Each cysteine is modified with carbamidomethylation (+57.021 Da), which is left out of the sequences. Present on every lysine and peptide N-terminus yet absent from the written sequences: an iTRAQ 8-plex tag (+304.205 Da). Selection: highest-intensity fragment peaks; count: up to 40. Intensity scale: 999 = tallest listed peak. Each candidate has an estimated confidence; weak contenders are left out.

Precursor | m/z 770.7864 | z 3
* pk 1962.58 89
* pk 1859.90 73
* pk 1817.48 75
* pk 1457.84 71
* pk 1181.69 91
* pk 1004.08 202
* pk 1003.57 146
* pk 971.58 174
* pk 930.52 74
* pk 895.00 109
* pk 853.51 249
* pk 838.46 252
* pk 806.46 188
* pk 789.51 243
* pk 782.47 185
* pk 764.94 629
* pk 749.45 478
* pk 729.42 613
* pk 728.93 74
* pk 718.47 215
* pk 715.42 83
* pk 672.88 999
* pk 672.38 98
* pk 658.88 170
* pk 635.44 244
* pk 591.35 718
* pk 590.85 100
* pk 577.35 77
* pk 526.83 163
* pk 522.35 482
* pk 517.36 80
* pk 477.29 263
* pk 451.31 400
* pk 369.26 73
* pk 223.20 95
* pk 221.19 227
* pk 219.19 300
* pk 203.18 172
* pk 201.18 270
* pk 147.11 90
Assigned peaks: y1 = 451.31; y2 = 522.35; y3 = 635.44; y4 = 782.47; y5 = 853.51; b1^2 = 369.26; b3^2 = 477.29; b4^2 = 526.83; b5 = 1181.69; b5^2 = 591.35; b6^2 = 672.88; b7 = 1457.84; b7^2 = 729.42; b8^2 = 764.94; b9^2 = 838.46; b10^2 = 895.00; b11^2 = 930.52; y4-CH4SO = 718.47; y5-CH4SO = 789.51; precursor-CH4SO^3 = 749.45
Top candidate: KSEVEYLAM[+15.9949]LAK, confident, 99%
Modified residues: oxidation on M9 | Share of listed intensity explained: 70%

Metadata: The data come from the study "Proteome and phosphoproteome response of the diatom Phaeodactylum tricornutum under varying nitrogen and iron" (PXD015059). Sample species: Phaeodactylum tricornutum. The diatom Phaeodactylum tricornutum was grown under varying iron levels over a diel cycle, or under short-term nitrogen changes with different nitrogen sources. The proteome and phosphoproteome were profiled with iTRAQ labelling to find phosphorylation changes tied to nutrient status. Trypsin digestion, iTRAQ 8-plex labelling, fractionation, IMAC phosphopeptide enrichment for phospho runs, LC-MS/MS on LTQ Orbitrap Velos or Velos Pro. The sample: material: cells; fraction: fraction 2. The mass spectrometer was LTQ Orbitrap Velos.